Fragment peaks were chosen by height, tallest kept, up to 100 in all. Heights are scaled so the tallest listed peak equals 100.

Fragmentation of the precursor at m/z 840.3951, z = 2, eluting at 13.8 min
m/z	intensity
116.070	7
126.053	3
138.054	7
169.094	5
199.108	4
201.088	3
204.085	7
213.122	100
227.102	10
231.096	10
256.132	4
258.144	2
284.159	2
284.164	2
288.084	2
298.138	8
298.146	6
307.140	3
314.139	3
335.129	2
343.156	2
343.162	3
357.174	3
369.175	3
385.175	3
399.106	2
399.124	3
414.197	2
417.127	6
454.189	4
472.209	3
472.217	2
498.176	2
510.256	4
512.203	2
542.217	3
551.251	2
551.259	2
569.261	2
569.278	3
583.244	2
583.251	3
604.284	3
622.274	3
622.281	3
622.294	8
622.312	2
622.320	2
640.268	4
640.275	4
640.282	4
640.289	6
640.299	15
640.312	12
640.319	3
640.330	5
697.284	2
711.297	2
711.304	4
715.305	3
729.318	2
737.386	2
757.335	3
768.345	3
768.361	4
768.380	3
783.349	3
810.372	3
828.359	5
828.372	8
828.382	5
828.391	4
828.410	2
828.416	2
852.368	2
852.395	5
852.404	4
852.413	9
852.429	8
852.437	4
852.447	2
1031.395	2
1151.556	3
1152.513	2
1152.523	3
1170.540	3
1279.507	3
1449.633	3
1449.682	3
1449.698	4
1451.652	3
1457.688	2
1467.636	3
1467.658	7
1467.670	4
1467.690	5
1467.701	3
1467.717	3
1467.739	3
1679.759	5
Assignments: y1 = 116.070, y2 = 213.122, y3 = 284.159, y5 = 510.256, y9 = 852.413, y16 = 1451.652, b8 = 757.335, b9 = 828.372, b13 = 1170.540, b16 = 1467.658, b5-H2O = 498.176, b9-H2O = 810.372, b13-H2O = 1152.513, b16-H2O = 1449.633, internal-DGD = 288.084, internal-PEA = 298.138, internal-PASS = 343.162, internal-GDIA = 357.174, internal-EDGD = 417.127
Best match: VEDGDIAGAPASSPEAPP
ID confidence: probable
Could also be: n/a
Formula: C71H110N18O29; Matched intensity: 37%; Cleavages seen: 7 of 17; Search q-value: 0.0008; Protein: Ribosome-binding protein 1 (RRBP1, Q9P2E9); Order not shown by the fragments: V1-E2, D3-G8, P10-S13, P14-E15

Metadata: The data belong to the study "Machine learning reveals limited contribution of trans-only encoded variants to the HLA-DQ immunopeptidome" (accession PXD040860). The sample was sourced from Homo sapiens. HLA-DQ-bound peptides were purified with an HLA-DQ-specific antibody from 16 HLA-homozygous B lymphoblastoid cell lines covering 14 frequent HLA-DQ molecules. The data were used to train and evaluate a peptide presentation predictor and to test whether trans-only HLA-DQ alpha/beta variants contribute to the HLA-DQ immunopeptidome. Each cell line's eluate was fractionated by reversed-phase HPLC, and each fraction was run separately. Recorded for this sample: run type: fraction series; strain: IHW09090; material: HLA-homozygous B lymphoblastoid cells; medium: RPMI with 15% fetal bovine serum and sodium pyruvate; extract: HLA-DQ-bound peptides (SPVL3 antibody affinity eluate); fraction: RP-HPLC fraction 18. Sample preparation did not include digestion with a protease. Instrument | TripleTOF 5600.